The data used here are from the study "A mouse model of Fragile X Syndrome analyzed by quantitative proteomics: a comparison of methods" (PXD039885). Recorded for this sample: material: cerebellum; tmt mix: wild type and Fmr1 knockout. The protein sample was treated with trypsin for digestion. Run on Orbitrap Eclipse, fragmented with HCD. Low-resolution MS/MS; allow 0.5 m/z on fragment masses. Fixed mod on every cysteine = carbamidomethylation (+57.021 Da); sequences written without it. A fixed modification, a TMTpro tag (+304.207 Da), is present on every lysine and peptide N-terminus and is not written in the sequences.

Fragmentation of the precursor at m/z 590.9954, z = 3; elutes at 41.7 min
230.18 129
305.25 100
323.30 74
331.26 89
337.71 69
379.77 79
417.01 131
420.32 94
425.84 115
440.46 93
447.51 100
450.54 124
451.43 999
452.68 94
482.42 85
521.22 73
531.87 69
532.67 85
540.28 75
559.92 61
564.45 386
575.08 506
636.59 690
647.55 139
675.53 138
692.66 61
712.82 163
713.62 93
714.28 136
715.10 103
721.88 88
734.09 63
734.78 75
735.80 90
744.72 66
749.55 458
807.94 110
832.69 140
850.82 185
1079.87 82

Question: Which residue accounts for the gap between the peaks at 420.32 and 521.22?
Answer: A difference of 100.90 is observed; it matches threonine (T), residue mass 101.05.

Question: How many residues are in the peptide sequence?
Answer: The peptide is 10 residues long.

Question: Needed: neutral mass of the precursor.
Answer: Using (m/z − 1.00728) × 3, the mass is 1769.964 Da.

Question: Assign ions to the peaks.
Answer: [(451.43, "y1 +K"), (564.45, "y2 +I"), (692.66, "y3 +Q"), (420.32, "b1 +D"), (521.22, "b2 +T"), (636.59, "b3 +D"), (749.55, "b4 +L"), (850.82, "b5 +T"), (425.84, "b5++"), (1079.87, "b7 +ND"), (540.28, "b7++"), (675.53, "y3-NH3"), (417.01, "b5-H2O++")]

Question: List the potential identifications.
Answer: DTDLTNDQIK 99%

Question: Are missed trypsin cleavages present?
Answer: Count: 0.

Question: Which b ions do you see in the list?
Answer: b1, b2, b3, b4, b5 and b7.

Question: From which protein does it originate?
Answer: RNA-binding protein 12B-A (Rbm12b1, Q80YR9), residues 305 to 314; number of other genes with the same peptide: 1.